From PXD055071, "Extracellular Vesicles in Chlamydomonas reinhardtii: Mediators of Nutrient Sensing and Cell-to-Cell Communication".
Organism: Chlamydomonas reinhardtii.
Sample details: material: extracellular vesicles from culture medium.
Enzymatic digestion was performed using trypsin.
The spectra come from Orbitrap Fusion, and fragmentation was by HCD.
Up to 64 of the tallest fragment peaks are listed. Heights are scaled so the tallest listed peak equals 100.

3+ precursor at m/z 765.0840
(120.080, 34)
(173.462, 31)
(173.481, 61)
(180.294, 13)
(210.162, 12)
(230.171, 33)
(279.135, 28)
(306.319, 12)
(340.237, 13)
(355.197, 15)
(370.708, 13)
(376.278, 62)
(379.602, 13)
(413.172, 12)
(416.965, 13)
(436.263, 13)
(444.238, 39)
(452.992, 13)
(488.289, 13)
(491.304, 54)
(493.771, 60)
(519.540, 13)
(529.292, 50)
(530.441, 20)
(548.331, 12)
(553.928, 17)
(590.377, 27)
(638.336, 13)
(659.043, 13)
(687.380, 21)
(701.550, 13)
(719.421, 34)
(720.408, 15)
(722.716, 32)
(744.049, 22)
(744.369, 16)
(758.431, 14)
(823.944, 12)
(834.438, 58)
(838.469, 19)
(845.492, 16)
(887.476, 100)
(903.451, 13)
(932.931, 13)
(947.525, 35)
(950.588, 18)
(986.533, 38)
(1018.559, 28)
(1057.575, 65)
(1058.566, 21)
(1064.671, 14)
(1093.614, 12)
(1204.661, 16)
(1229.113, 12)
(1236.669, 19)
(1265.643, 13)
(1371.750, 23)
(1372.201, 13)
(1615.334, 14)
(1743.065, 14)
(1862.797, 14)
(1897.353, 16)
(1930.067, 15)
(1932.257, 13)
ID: (+229.16)-ELNTAEVAFAAIDEVDK(+229.16), probability 0.99
PTMs: a TMT 6/10/11-plex tag on the N-terminus and a TMT 6/10/11-plex tag on K17
Chemical formula: C96[13C]8H167N21[15N]2O34
Calculated monoisotopic mass: 2292.2255 Da
Error: +2.0 ppm
Matched intensity: 42%
Backbone bonds with an ion: 13 of 16
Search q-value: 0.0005
Observed mass: 2292.230 Da
Stretches of unproven order: E1-T4
Identified fragments:
(120.080, 34) [imm(F)]
(173.462, 31) [none]
(173.481, 61) [none]
(180.294, 13) [none]
(210.162, 12) [none]
(230.171, 33) [tag ion]
(279.135, 28) [none]
(306.319, 12) [none]
(340.237, 13) [none]
(355.197, 15) [none]
(370.708, 13) [none]
(376.278, 62) [y1]
(379.602, 13) [none]
(413.172, 12) [none]
(416.965, 13) [none]
(436.263, 13) [none]
(444.238, 39) [none]
(452.992, 13) [none]
(488.289, 13) [none]
(491.304, 54) [y2]
(493.771, 60) [none]
(519.540, 13) [none]
(529.292, 50) [none]
(530.441, 20) [none]
(548.331, 12) [none]
(553.928, 17) [none]
(590.377, 27) [y3]
(638.336, 13) [none]
(659.043, 13) [none]
(687.380, 21) [b4]
(701.550, 13) [none]
(719.421, 34) [y4]
(720.408, 15) [none]
(722.716, 32) [none]
(744.049, 22) [none]
(744.369, 16) [none]
(758.431, 14) [b5]
(823.944, 12) [none]
(834.438, 58) [y5]
(838.469, 19) [none]
(845.492, 16) [none]
(887.476, 100) [b6]
(903.451, 13) [none]
(932.931, 13) [none]
(947.525, 35) [y6]
(950.588, 18) [none]
(986.533, 38) [b7]
(1018.559, 28) [y7]
(1057.575, 65) [b8]
(1058.566, 21) [none]
(1064.671, 14) [none]
(1093.614, 12) [none]
(1204.661, 16) [b9]
(1229.113, 12) [none]
(1236.669, 19) [y9]
(1265.643, 13) [none]
(1371.750, 23) [none]
(1372.201, 13) [none]
(1615.334, 14) [none]
(1743.065, 14) [none]
(1862.797, 14) [none]
(1897.353, 16) [none]
(1930.067, 15) [none]
(1932.257, 13) [none]